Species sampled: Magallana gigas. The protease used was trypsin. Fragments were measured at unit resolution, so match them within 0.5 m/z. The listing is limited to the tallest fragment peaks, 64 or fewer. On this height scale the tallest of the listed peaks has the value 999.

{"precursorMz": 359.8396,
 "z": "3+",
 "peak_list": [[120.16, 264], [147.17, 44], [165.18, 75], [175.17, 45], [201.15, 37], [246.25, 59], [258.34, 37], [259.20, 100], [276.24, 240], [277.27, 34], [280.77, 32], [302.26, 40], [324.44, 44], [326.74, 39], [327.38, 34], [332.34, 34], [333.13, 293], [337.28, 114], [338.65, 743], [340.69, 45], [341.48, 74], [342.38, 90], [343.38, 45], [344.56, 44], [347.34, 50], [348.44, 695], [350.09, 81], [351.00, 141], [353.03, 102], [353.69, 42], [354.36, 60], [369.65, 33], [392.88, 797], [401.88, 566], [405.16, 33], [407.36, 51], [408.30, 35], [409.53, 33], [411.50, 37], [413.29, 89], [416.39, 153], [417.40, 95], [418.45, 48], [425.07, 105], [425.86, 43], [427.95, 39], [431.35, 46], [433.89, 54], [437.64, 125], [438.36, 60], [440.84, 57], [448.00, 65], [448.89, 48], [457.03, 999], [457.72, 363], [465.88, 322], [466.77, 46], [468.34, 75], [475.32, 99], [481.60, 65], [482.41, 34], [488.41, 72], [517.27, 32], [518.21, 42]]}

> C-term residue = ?
K, that is, lysine.

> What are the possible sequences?
FQELM[Oxidation]HEK, probability 98%

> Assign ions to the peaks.
y1	147.17
y3	413.29
y5^2+	337.28
y7^2+	465.88
b3	405.16
b5^2+	333.13
b2-NH3 or y2-NH3	259.20
y2 or b2	276.24
b6-H2O^2+ or y6-H2O^2+	392.88
y6^2+ or b6^2+	401.88
immonium F	120.16

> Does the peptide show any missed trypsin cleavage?
The peptide contains none.

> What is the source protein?
NIPSNAP domain-containing protein (A0A8W8KDJ5), residues 108 to 115; the same sequence is also encoded elsewhere (other genes: 2).